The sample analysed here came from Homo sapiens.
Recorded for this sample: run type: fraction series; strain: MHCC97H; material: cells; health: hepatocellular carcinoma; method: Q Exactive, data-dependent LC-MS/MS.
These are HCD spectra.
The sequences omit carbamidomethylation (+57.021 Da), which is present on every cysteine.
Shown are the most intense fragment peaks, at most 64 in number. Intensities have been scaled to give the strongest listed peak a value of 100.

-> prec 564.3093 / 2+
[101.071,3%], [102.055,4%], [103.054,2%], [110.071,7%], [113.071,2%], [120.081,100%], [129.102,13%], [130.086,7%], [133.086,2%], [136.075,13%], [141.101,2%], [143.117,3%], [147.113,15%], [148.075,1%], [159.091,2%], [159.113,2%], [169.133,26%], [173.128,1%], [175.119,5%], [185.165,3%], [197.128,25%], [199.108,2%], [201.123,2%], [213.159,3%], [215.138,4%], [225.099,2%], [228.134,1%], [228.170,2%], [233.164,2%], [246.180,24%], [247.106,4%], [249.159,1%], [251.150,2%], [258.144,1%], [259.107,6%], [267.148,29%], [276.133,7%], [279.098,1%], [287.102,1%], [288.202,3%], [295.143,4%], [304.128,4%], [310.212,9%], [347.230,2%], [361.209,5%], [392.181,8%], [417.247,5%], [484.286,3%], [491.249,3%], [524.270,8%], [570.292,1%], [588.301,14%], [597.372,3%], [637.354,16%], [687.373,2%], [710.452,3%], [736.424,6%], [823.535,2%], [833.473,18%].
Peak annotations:
y1 +K	147.113
y2 +V	246.180
y3 +D	361.209
y4 +Y	524.270
y5 +I	637.354
y6 +V	736.424
y7 +P	833.473
y7^2	417.247
b2 +FF	295.143
y1-18	129.102
y1-17	130.086
y2-18	228.170
a2	267.148
int PV-28	169.133
int VI-28	185.165
int PV	197.128
int VI	213.159
int YD	279.098
int PVI	310.212
int IYD	392.181
int VIYD	491.249
int PVIYD	588.301
int PVIYDV	687.373
F immonium	120.081
Y immonium	136.075
Call: FFPVIYDVK
Posterior probability: 99%
Error: -2.0 ppm
Share of listed intensity explained: 79%
Backbone bonds with an ion: 7 of 8
Protein: CCR4-NOT transcription complex subunit 7 (CNOT7, Q9UIV1)
Species: Homo sapiens
Measured neutral mass: 1126.604 Da